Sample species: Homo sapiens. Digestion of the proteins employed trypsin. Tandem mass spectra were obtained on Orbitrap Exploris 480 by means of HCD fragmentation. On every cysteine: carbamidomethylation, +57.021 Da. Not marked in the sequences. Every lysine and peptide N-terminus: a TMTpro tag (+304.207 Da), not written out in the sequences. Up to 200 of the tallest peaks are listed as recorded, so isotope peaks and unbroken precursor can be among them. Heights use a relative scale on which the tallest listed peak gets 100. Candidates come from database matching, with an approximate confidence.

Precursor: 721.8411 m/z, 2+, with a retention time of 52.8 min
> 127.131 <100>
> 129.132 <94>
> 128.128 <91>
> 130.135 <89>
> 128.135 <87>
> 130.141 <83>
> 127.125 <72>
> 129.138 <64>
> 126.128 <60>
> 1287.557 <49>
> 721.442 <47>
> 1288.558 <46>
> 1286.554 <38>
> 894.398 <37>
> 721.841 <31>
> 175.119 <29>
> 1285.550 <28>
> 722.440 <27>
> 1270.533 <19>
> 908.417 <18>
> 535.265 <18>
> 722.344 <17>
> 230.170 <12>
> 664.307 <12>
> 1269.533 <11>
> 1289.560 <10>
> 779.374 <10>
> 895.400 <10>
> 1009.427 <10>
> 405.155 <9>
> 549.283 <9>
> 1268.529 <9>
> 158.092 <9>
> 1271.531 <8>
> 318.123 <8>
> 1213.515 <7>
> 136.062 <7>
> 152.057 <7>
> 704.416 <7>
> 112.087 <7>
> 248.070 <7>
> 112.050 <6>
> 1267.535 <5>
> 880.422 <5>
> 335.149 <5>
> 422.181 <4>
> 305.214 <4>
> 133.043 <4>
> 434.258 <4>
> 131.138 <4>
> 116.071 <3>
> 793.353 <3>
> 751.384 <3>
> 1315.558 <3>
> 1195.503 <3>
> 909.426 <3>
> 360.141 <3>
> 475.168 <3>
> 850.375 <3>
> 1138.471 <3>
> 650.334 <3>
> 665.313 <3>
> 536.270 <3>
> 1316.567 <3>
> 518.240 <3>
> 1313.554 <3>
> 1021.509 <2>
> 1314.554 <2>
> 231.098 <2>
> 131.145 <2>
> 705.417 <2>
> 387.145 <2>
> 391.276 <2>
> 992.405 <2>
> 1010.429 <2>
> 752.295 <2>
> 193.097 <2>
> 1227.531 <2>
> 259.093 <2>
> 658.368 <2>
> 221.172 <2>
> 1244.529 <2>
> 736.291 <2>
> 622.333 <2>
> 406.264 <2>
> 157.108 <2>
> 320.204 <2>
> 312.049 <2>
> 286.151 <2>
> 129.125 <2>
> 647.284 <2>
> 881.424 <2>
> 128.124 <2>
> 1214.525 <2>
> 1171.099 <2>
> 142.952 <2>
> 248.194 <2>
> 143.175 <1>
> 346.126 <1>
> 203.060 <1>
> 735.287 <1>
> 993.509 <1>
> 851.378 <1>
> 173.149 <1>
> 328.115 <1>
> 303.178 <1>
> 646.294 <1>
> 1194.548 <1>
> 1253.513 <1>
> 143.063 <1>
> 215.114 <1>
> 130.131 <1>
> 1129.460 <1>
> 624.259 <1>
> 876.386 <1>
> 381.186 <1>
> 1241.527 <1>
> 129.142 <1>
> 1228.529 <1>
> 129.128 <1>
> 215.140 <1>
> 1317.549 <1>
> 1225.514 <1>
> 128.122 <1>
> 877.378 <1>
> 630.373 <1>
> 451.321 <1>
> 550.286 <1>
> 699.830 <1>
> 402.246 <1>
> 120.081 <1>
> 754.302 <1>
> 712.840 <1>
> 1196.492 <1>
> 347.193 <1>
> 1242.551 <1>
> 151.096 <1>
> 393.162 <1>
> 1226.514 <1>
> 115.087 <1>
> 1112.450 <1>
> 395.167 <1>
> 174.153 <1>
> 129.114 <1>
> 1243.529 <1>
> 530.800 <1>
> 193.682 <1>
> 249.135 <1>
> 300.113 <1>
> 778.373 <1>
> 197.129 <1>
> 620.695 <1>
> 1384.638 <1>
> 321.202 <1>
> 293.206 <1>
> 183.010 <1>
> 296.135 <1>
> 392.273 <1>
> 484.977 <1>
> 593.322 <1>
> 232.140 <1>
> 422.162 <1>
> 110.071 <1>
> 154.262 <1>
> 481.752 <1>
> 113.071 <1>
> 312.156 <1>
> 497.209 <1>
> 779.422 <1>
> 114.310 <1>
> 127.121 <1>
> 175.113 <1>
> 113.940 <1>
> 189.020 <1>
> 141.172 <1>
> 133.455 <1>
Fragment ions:
112.09	imm R-NH3
126.13	reporter ion
127.12	reporter ion
127.13	reporter ion
127.13	reporter ion
128.12	reporter ion
128.12	reporter ion
128.13	reporter ion
128.14	reporter ion
129.11	imm R
129.13	reporter ion
129.13	reporter ion
129.13	reporter ion
129.14	reporter ion
129.14	reporter ion
130.13	reporter ion
130.14	reporter ion
130.14	reporter ion
131.14	reporter ion
131.15	reporter ion
133.04	imm C(cam)
157.11	y1-H2O+
158.09	y1-NH3+
175.12	y1+
305.21	intact tag
318.12	y2-NH3+
328.12	int. DTE-H2O
335.15	y2+
346.13	int. DTE
360.14	int. TEE
405.16	y3-NH3+
406.26	a1+
422.18	y3+
434.26	b1+
475.17	int. DTEE
518.24	y4-NH3+
535.27	y4+
536.27	y4+ isotope
549.28	b2+
550.29	b2+ isotope
622.33	a3+
646.29	y5-H2O+
647.28	y5-NH3+
650.33	b3+
664.31	y5+
665.31	y5+ isotope
712.84	precursor-H2O++
721.84	precursor++
722.34	precursor++ isotope
751.38	a4+
779.37	b4+
793.35	y6+
876.39	y7-H2O+
877.38	y7-NH3+
880.42	a5+
881.42	a5+ isotope
894.40	y7+
895.40	y7+ isotope
908.42	b5+
909.43	b5+ isotope
992.41	y8-NH3+
993.51	a6+
1009.43	y8+
1010.43	y8+ isotope
1021.51	b6+
Best candidate: EDTEEISCR
How sure: 99%
Modifications: only the fixed ones
Formula: C51[13C]7H96N14[15N]2O24S
Monoisotopic mass: 1441.6680 Da
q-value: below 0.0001
Taxon: Homo sapiens
Measured neutral mass: 1441.668 Da
Order not shown by the fragments: none